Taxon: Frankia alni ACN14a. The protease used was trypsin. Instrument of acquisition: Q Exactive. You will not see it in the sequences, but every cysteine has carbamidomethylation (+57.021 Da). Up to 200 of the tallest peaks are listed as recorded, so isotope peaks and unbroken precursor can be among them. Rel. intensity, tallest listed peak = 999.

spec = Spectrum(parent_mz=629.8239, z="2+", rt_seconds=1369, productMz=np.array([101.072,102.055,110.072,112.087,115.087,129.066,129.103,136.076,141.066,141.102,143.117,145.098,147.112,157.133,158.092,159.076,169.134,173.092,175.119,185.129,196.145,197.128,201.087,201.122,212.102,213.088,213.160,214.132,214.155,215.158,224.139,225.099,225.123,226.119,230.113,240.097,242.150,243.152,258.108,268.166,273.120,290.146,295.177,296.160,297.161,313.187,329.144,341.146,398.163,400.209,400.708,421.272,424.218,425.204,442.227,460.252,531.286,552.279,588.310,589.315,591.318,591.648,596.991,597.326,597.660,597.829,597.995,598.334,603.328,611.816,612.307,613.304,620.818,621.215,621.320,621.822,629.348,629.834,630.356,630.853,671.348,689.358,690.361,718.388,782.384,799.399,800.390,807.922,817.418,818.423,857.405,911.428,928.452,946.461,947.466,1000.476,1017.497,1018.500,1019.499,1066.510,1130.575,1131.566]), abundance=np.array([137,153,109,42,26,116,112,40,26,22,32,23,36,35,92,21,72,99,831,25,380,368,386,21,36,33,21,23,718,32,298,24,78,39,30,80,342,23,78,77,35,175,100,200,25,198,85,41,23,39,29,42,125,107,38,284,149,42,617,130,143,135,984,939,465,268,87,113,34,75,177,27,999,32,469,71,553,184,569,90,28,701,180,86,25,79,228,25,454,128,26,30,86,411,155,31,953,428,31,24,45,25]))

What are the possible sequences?
QLAEQTGAGIDR
Confidence: high, 99%

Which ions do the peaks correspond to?
precursor-H2O++ (620.82); y10+ (1017.50); y1+ (175.12); a2+ (214.16); y7+ (689.36); y6+ (588.31); precursor-H2O++ M+1 (621.32); y8+ (817.42); y10+ M+1 (1018.50); y9+ (946.46); int(AE) (201.09); b2+ (242.15); b2-H2O+ (224.14); y4+ (460.25); y8-NH3+ (800.39); b3-NH3+ (296.16); b3+ (313.19); y7+ M+1 (690.36); y2+ (290.15); y9+ M+1 (947.47); immonium E (102.06); y5+ (531.29); a1+ (101.07); y6+ M+1 (589.32); y8+ M+1 (818.42); b4-H2O+ (424.22); int(GA) (129.07); b4-NH3+ (425.20); b3-H2O+ (295.18); int(AE-CO) (173.09); y1-NH3+ (158.09); y9-H2O+ (928.45); int(AEQ) (329.14); int(EQ-H2O) (240.10); b8+ (799.40); b2-NH3+ (225.12); int(EQ) (258.11); precursor-H2O++ M+2 (621.82); y11+ (1130.58); b5-H2O+ (552.28); immonium R-NH3 (112.09); y8-H2O++ (400.21); b4+ (442.23); int(QT-H2O) (212.10); int(LA-CO) (157.13); y2-NH3+ (273.12); a2+ M+1 (215.16); y10-NH3+ (1000.48); y10+ M+2 (1019.50); int(QT) (230.11); y8-H2O++ M+1 (400.71); int(TG-H2O) (141.07); b3-NH3+ M+1 (297.16); int(LA) (185.13); b11-H2O+ (1066.51); b2+ M+1 (243.15); int(TG) (159.08)

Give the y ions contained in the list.
y1, y2, y4, y5, y6, y7, y8, y9, y10 and y11.